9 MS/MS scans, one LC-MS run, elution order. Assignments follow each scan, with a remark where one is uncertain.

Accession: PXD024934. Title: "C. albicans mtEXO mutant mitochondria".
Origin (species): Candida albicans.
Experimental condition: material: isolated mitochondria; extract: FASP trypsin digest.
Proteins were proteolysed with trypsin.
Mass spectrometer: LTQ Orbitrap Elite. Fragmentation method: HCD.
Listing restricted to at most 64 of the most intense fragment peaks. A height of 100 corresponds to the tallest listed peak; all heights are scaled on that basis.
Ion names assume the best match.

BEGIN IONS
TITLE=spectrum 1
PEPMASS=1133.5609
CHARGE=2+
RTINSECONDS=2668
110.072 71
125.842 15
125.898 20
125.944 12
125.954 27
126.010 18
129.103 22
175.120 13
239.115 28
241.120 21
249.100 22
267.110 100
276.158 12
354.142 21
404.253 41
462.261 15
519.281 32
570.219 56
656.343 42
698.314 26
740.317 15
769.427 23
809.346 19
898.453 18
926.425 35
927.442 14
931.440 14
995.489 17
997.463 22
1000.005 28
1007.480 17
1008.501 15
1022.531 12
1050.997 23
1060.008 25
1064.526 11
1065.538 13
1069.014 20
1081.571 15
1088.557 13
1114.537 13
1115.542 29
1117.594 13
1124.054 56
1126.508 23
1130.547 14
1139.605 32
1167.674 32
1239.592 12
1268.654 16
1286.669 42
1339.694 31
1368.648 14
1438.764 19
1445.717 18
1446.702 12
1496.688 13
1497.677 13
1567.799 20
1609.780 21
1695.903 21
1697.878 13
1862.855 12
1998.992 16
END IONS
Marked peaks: 276.158 is y2, 404.253 is y3, 519.281 is y4, 656.343 is y5, 769.427 is y6, 1139.605 is y9, 1268.654 is y10, 1339.694 is y11, 1438.764 is y12, 1567.799 is y13, 1695.903 is y14, 1998.992 is y17, 1000.005 is y17²⁺, 1064.526 is y18²⁺, 267.110 is b2, 354.142 is b3, 570.219 is b5, 698.314 is b6, 926.425 is b8, 997.463 is b9, 1126.508 is b10, 1239.592 is b11, 1496.688 is b13, 1609.780 is b14, 931.440 is b16²⁺, 995.489 is b17²⁺, 1060.008 is b18²⁺, 129.103 is y1-H2O, 249.100 is b2-H2O, 809.346 is b7-H2O, 1050.997 is b18-H2O²⁺, 239.115 is a2, 1124.054 is parent-H2O²⁺, 110.072 is immonium H
Possible sequences:
* HESTDKEVAELQELHDKEK at M+1, probability 99%
Calculated monoisotopic mass: 2264.0921 Da | Protein match: Eisosome protein 1 (EIS1, A0A1D8PJ10) | Order not shown by the fragments: T4-D5, Q12-E13

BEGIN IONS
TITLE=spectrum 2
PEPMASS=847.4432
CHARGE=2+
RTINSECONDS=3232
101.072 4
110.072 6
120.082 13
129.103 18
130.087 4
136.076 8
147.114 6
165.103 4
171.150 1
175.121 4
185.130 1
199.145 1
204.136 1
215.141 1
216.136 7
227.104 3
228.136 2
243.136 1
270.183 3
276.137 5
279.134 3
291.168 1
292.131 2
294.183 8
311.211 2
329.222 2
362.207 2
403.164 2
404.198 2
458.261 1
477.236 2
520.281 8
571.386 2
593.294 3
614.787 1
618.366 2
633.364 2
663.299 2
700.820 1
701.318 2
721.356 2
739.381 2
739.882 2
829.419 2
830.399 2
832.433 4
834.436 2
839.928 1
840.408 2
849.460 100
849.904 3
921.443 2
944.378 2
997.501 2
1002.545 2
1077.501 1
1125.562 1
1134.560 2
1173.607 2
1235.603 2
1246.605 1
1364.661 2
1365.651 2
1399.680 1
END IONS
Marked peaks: 147.114 is y1, 294.183 is y2, 520.281 is y4, 633.364 is y5, 1134.560 is y9, 1235.603 is y10, 1364.661 is y11, 739.381 is y12²⁺, 216.136 is b2, 329.222 is b3, 458.261 is b4, 1173.607 is b10, 1399.680 is b12, 129.103 is y1-H2O, 130.087 is y1-NH3, 311.211 is b3-H2O, 120.082 is immonium F, 739.882 is y12²⁺ isotope
Possible sequences:
* SKIETDEKELPEFK at M+1, probability 99%
Calculated monoisotopic mass: 1691.8618 Da | Protein match: Mitofusin (FZO1, Q59P94) | Order not shown by the fragments: S1-K2, D6-E9, P11-E12

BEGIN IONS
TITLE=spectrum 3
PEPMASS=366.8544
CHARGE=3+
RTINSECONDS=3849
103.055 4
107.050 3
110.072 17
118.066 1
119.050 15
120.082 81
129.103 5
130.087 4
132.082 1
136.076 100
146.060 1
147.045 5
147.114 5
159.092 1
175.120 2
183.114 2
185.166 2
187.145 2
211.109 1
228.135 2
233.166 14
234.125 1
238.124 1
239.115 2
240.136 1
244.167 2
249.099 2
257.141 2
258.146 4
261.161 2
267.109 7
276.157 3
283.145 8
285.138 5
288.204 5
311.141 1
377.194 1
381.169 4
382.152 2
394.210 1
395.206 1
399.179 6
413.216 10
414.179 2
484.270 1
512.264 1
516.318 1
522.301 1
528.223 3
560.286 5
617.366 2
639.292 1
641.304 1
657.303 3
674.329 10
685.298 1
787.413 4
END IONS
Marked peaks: 147.114 is y1, 276.157 is y2, 413.216 is y3, 560.286 is y4, 674.329 is y5, 787.413 is y6, 394.210 is y6²⁺, 311.141 is b2, 129.103 is y1-H2O, 130.087 is y1-NH3, 258.146 is y2-H2O, 395.206 is y3-H2O, 657.303 is y5-NH3, 283.145 is a2, 228.135 is int(LN), 233.166 is int(FL-CO), 239.115 is int(HE-CO), 249.099 is int(HE-H2O), 257.141 is int(FH-CO), 261.161 is int(FL), 267.109 is int(HE), 285.138 is int(FH), 399.179 is int(NFH), 414.179 is int(FHE), 512.264 is int(LNFH), 528.223 is int(NFHE), 110.072 is immonium H, 120.082 is immonium F, 136.076 is immonium Y
Possible sequences:
* YFLNFHEK at M+1, probability 99%
Calculated monoisotopic mass: 1096.5342 Da | Protein match: Mitochondrial zinc maintenance protein 1, mitochondrial (MZM1, Q5A7N3) | Order not shown by the fragments: Y1-F2

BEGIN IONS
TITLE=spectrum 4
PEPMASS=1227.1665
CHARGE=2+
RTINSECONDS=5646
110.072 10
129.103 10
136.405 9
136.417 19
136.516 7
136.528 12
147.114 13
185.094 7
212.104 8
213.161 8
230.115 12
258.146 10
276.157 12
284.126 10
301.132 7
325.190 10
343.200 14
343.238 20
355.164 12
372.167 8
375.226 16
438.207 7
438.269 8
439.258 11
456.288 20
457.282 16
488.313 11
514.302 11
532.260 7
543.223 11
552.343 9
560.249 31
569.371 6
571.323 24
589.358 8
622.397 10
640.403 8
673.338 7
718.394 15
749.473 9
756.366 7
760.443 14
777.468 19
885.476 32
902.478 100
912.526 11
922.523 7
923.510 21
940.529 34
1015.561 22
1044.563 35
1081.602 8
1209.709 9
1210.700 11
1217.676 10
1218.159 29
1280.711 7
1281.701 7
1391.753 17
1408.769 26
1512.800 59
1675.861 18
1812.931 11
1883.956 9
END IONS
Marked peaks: 147.114 is y1, 276.157 is y2, 375.226 is y3, 488.313 is y4, 589.358 is y5, 1044.563 is y10, 1512.800 is y15, 1675.861 is y16, 1812.931 is y17, 1883.956 is y18, 230.115 is b2, 343.200 is b3, 456.288 is b4, 569.371 is b5, 640.403 is b6, 777.468 is b7, 940.529 is b8, 1280.711 is b12, 1408.769 is b13, 129.103 is y1-H2O, 258.146 is y2-H2O, 212.104 is b2-H2O, 325.190 is b3-H2O, 438.269 is b4-H2O, 439.258 is b4-NH3, 552.343 is b5-NH3, 622.397 is b6-H2O, 760.443 is b7-NH3, 922.523 is b8-H2O, 923.510 is b8-NH3, 1391.753 is b13-NH3, 749.473 is a7, 1218.159 is parent-NH3²⁺, 185.094 is int(PS), 213.161 is int(LV), 284.126 is int(PGE), 301.132 is int(HY), 355.164 is int(PGEA), 372.167 is int(AHY), 110.072 is immonium H
Possible sequences:
* QTILIAHYPSGVQPGEATTLVEK at M+1, probability 99%
Calculated monoisotopic mass: 2451.3009 Da | Protein match: Profilin (PFY1, P53696) | Order not shown by the fragments: Q1-T2, P9-V12, P14-T18

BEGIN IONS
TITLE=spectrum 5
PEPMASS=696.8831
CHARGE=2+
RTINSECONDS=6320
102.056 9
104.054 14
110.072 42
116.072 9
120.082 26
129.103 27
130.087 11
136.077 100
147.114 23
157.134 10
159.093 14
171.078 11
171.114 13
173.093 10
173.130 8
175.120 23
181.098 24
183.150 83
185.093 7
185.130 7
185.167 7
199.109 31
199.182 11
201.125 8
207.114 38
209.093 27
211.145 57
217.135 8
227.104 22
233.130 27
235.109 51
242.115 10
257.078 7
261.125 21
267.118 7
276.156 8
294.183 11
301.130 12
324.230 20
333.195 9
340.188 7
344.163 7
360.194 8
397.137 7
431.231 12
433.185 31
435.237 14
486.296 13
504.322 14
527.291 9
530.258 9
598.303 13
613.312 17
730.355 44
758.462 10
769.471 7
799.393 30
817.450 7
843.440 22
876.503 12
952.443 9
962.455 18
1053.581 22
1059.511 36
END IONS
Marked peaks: 433.185 is y3, 730.355 is y6, 843.440 is y7, 1053.581 is y9, 527.291 is y9²⁺, 227.104 is b2, 340.188 is b3, 209.093 is b2-H2O, 102.056 is a1, 199.109 is a2, 324.230 is int(IPI), 435.237 is int(PTVH), 598.303 is int(PTVHY), 110.072 is immonium H, 136.077 is immonium Y
Possible sequences:
* EPIPILPTVHYN, probability 65%
* other, probability 35%

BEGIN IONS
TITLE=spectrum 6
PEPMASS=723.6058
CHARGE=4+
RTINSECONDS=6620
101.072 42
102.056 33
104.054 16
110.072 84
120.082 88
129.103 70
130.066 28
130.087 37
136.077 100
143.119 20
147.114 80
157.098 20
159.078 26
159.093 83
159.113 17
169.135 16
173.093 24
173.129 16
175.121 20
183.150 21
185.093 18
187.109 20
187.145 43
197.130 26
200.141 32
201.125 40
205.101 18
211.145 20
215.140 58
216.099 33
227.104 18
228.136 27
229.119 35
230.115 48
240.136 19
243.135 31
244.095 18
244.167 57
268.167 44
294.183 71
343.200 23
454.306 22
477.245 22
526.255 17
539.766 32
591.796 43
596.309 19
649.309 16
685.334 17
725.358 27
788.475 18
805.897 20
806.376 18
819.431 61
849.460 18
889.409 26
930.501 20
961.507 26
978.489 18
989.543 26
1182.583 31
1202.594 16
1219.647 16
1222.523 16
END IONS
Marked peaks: 147.114 is y1, 294.183 is y2, 819.431 is y7, 1182.583 is y10, 591.796 is y10²⁺, 649.309 is y11²⁺, 805.897 is y14²⁺, 173.093 is b2, 129.103 is y1-H2O, 130.087 is y1-NH3, 268.167 is b3-H2O, 343.200 is int(QTI), 477.245 is int(HPEL), 526.255 is int(PELAD), 101.072 is immonium Q, 102.056 is immonium E, 110.072 is immonium H, 120.082 is immonium F, 136.077 is immonium Y
Possible sequences:
* ATIYDQSTGQTIELADPEHPELADFK at M+2, probability 90%
Calculated monoisotopic mass: 2888.3716 Da | Protein match: Uncharacterized protein (CAALFM_C207550WA, A0A1D8PHY0) | Order not shown by the fragments: A1-T2, I3-I12, E13-A15, P17-H19, P20-D24

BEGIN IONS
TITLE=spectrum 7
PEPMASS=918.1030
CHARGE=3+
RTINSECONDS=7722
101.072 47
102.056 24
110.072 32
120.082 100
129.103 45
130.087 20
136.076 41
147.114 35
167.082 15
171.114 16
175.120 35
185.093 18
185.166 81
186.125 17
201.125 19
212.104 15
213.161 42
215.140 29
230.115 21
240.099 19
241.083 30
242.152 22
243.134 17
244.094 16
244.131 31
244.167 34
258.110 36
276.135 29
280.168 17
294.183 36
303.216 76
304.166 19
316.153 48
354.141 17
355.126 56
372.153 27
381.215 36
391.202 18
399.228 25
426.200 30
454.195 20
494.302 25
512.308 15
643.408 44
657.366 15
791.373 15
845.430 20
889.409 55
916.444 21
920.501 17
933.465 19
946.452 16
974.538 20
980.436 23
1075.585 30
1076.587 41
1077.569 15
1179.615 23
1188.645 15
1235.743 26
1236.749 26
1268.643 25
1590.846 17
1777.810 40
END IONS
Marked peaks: 147.114 is y1, 294.183 is y2, 980.436 is y8, 1777.810 is y15, 889.409 is y15²⁺, 258.110 is b2, 372.153 is b3, 129.103 is y1-H2O, 130.087 is y1-NH3, 391.202 is y3-H2O, 240.099 is b2-H2O, 241.083 is b2-NH3, 354.141 is b3-H2O, 355.126 is b3-NH3, 454.195 is b4-NH3, 101.072 is a1, 230.115 is a2, 244.131 is int(VSG), 304.166 is int(GVF), 102.056 is immonium E, 110.072 is immonium H, 120.082 is immonium F
Possible sequences:
* QENVSGVFLPTFDSHINEDVNDFK at M+1, probability 90%
Calculated monoisotopic mass: 2750.2824 Da | Protein match: V-type proton ATPase subunit D (VMA8, P87220) | Order not shown by the fragments: Q1-E2, V4-L9, P10-I16, N17-D22

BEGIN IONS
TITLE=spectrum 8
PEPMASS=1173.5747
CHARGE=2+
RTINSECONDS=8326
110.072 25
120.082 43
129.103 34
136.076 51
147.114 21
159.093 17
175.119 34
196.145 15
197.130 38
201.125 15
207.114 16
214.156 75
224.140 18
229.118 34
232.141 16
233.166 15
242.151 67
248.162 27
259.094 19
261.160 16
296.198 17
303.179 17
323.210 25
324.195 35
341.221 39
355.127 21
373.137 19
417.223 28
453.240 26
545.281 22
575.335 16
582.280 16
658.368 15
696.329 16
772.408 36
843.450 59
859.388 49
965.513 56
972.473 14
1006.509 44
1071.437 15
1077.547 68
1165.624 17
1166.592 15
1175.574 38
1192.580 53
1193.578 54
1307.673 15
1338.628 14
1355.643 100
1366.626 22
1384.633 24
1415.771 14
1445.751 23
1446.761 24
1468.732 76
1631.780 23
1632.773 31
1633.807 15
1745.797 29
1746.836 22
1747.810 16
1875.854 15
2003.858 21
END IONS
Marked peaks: 175.119 is y1, 232.141 is y2, 303.179 is y3, 417.223 is y4, 545.281 is y5, 658.368 is y6, 772.408 is y7, 843.450 is y8, 1006.509 is y9, 1077.547 is y10, 1192.580 is y11, 1355.643 is y12, 1468.732 is y13, 1631.780 is y14, 242.151 is b2, 341.221 is b3, 1338.628 is b11, 224.140 is b2-H2O, 323.210 is b3-H2O, 324.195 is b3-NH3, 453.240 is b4-NH3, 582.280 is b5-NH3, 696.329 is b6-NH3, 859.388 is b7-NH3, 972.473 is b8-NH3, 214.156 is a2, 201.125 is int(VE-CO), 229.118 is int(VE), 259.094 is int(EE), 355.127 is int(EEN-H2O), 373.137 is int(EEN), 136.076 is immonium Y, 1193.578 is y11 isotope, 1632.773 is y14 isotope
Possible sequences:
* QLVEENYLYDAYANLQNAGR at M+2, probability 85%
* QLVEEN[+0.9840]YLYDAYANLQNAGR at M+1, probability 10%
Deamidation and a 13C precursor both add about 1 Da.
Calculated monoisotopic mass: 2343.1131 Da | Protein match: Phosphatidylinositol 4,5-bisphosphate-binding protein (SLM2, A0A1D8PPT0) | Order not shown by the fragments: Q1-L2, E4-N6

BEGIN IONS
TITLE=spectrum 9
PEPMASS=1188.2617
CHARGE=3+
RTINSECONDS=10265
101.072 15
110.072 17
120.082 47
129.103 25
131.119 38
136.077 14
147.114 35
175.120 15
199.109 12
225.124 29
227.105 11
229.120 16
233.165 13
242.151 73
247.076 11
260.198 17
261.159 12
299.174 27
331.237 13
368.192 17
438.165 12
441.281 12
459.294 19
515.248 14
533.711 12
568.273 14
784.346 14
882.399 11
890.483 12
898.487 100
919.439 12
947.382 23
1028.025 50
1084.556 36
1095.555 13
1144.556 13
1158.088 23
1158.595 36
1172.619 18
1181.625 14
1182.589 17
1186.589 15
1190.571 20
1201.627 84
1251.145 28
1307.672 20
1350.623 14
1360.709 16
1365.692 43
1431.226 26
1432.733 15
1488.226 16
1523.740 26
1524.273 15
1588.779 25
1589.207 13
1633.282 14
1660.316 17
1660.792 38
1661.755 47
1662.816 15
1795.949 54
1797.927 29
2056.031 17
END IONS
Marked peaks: 147.114 is y1, 260.198 is y2, 331.237 is y3, 459.294 is y4, 1172.619 is y10, 1795.949 is y16, 898.487 is y16²⁺, 1028.025 is y19²⁺, 1084.556 is y20²⁺, 1158.088 is y21²⁺, 1201.627 is y22²⁺, 1251.145 is y23²⁺, 1307.672 is y24²⁺, 1488.226 is y27²⁺, 1523.740 is y28²⁺, 1660.316 is y31²⁺, 242.151 is b2, 299.174 is b3, 515.248 is b5, 947.382 is b9, 129.103 is y1-H2O, 441.281 is y4-H2O, 225.124 is b2-NH3, 368.192 is b4-H2O, 568.273 is b6-H2O, 199.109 is int(PE-CO), 227.105 is int(PE), 229.120 is int(DL), 233.165 is int(FI-CO), 247.076 is int(DM), 261.159 is int(FI), 101.072 is immonium Q, 120.082 is immonium F, 1158.595 is y21²⁺ isotope
Possible sequences:
* LQGSEADMDLVSFIGSDPELANVGREEIEQALK at M+2, probability 99%
Calculated monoisotopic mass: 3559.7352 Da | Protein match: Elf1p (ELF1, A0A1D8PTY4) | Order not shown by the fragments: L1-Q2, S4-E5, D7-D9, G15-D17, P18-V23, G24-E29